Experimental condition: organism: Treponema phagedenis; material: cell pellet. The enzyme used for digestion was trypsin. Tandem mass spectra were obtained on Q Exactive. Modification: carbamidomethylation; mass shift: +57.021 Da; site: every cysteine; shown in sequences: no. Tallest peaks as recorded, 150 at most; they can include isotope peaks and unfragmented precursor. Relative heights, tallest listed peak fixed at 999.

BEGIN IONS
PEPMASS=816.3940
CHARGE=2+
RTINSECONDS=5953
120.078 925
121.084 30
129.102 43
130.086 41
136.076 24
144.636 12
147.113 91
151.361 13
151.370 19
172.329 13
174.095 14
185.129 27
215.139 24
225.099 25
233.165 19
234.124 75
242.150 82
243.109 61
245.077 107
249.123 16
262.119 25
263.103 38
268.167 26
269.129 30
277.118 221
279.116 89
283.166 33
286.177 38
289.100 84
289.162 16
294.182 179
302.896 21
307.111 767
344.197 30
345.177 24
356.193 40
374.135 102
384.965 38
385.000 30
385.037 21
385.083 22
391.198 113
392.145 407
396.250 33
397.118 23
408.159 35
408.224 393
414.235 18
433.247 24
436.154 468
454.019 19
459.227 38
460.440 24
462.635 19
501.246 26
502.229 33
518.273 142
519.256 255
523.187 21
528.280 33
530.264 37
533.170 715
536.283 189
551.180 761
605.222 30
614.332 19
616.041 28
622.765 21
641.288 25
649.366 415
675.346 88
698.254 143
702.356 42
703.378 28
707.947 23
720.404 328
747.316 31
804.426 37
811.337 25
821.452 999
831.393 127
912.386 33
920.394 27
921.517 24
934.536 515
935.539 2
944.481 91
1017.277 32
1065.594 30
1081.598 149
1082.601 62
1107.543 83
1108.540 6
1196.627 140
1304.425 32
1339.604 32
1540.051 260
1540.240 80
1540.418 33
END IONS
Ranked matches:
1. (fo)-MFEDFITALQNFK (probable)
Mods: formylation on the N-terminus | Molecular formula: C76H110N16O22S | Calculated mass: 1630.7701 Da | Matched intensity: 83% | Cleavages seen: 11 of 12 | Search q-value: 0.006 | Source protein: Efflux ABC transporter, permease protein (FUT82_12185, A0A0B7GX42) | Neutral mass: 1630.773 Da
Fragment ions: 120.08 immonium F | 129.10 y1-H2O | 130.09 y1-NH3 | 147.11 y1 | 185.13 internal-AL | 215.14 internal-IT | 234.12 internal-NF-CO | 242.15 internal-LQ | 243.11 internal-QN | 245.08 internal-ED | 249.12 internal-FE-CO | 262.12 internal-NF | 263.10 internal-DF | 268.17 internal-ITA-H2O | 277.12 internal-FE | 279.12 a2 | 286.18 internal-ITA | 289.10 b2-H2O | 294.18 y2 | 307.11 b2 | 356.19 internal-LQN | 374.14 internal-FED-H2O | 391.20 y3-NH3 | 392.15 internal-FED | 408.16 a3 | 408.22 y3 | 414.24 internal-TALQ | 433.25 internal-FITA | 436.15 b3 | 518.27 y4-H2O | 519.26 y4-NH3 | 523.19 a4 | 533.17 b4-H2O | 536.28 y4 | 551.18 b4 | 649.37 y5 | 698.25 b5 | 703.38 y6-NH3 | 720.40 y6 | 804.43 y7-NH3 | 811.34 b6 | 821.45 y7 | 912.39 b7 | 934.54 y8 | 935.54 y8 isotope | 1081.60 y9 | 1082.60 y9 isotope | 1196.63 y10